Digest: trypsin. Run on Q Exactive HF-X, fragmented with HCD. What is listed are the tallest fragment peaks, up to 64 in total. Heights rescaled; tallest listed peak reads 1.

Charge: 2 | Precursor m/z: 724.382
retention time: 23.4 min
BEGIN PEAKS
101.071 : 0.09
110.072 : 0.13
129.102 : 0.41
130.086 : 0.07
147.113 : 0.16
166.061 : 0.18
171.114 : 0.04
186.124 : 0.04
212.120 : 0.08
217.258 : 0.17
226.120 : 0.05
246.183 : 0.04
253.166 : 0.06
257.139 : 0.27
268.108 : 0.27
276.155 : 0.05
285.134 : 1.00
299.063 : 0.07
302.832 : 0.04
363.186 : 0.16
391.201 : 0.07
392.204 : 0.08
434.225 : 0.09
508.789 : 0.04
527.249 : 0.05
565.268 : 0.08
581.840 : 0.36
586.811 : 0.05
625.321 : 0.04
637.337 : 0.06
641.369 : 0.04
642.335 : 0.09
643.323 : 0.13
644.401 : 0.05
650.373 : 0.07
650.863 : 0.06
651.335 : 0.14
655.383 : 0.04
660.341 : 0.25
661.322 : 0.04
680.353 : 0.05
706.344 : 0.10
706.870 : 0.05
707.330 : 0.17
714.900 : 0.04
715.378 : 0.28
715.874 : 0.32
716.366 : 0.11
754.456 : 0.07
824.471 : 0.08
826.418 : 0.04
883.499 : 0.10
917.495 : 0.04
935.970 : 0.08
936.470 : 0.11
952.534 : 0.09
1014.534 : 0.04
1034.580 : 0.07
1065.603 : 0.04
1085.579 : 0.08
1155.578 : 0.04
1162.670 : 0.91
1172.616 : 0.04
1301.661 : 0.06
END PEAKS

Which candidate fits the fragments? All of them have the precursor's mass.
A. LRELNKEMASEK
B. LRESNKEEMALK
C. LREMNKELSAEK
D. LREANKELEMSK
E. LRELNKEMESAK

A; LRELNKEMASEK.

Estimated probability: 0.99
Annotation: 147.113 [y1+]; 276.155 [y2+]; 363.186 [y3+]; 434.225 [y4+]; 565.268 [y5+]; 754.456 [b6+]; 883.499 [b7+]; 1014.534 [b8+]; 1085.579 [b9+]; 1172.616 [b10+]; 586.811 [b10++]; 1301.661 [b11+]; 651.335 [b11++]; 129.102 [y1-H2O+]; 130.086 [y1-NH3+]; 253.166 [b2-NH3+]; 1155.578 [b10-NH3+]; 642.335 [b11-H2O++]; 715.378 [precursor-H2O++]; 715.874 [precursor-NH3++]